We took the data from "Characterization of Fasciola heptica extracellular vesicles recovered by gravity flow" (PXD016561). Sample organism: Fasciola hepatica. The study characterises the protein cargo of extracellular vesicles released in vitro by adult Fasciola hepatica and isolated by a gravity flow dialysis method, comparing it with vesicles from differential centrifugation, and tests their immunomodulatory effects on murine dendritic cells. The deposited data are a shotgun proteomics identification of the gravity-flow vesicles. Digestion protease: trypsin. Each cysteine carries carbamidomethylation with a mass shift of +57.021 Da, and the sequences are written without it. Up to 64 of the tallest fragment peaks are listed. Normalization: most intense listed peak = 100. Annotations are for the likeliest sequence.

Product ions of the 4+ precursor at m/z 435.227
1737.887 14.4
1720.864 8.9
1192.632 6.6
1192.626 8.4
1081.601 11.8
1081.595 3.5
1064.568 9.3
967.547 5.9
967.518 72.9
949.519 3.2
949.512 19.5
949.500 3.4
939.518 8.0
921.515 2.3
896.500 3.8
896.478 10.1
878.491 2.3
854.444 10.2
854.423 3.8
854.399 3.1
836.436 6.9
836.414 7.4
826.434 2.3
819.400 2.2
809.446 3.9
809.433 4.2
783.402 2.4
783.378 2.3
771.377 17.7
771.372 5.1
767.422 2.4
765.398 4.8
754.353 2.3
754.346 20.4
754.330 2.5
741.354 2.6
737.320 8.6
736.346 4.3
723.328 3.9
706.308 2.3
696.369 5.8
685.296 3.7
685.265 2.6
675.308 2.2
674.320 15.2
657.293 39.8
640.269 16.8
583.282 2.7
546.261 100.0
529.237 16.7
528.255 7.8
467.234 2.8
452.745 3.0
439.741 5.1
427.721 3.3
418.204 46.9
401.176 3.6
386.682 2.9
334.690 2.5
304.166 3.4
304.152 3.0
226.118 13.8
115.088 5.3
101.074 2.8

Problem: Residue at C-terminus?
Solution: That is arginine (R).

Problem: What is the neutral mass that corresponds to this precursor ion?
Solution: Multiplying (m/z − 1.00728) by 4 gives a neutral mass of 1736.879 Da.

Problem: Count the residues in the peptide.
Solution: Length: 15 residues.

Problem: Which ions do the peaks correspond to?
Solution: 226.118: int. PQ | 304.166: y2 | 401.176: y3-NH3 | 418.204: y3 | 439.741: b8-H2O²⁺ | 528.255: y4-H2O | 529.237: y4-NH3 | 546.261: y4 | 583.282: b5 | 657.293: y5-NH3 | 674.320: y5 | 696.369: b6 | 754.346: y6-NH3 | 771.372: y6 | 809.446: b7 | 896.478: b8 | 939.518: a9 | 949.512: b9-H2O | 967.518: b9 | 1064.568: b10 | 1192.632: b11 | 1737.887: precursor

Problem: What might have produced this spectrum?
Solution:
* TKHSEILSAPQQNER [firm]

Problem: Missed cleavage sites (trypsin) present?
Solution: The enzyme failed to cut after K2, giving a count of 1.